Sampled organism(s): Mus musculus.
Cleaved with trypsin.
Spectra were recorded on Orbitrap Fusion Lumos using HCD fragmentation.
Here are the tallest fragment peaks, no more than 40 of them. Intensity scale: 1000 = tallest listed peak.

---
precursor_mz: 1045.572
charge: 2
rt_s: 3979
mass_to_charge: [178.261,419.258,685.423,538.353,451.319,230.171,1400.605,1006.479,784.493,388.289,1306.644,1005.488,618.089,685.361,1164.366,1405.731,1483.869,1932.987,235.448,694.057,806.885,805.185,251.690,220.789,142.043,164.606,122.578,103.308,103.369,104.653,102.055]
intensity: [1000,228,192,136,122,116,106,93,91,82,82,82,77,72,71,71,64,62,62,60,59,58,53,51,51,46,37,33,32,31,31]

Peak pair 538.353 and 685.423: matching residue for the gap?
The gap is 147.070, which matches phenylalanine (F), residue mass 147.068.

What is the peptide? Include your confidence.
- [TMTpro]-NLNEDDTSLVFSK[TMTpro] 99%

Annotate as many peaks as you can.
{"imm E": 102.055, "b_1": 419.258, "y_1": 451.319, "y_2": 538.353, "y_3": 685.423, "y_4": 784.493, "b_6": 1005.488, "b_9": 1306.644, "b_10": 1405.731}

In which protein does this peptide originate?
Neurolysin, mitochondrial (Nln, Q91YP2), residues 205 to 217.

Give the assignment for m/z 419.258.
Ion b_1 is the peak at m/z 419.258: the first residue (N), charge 1+.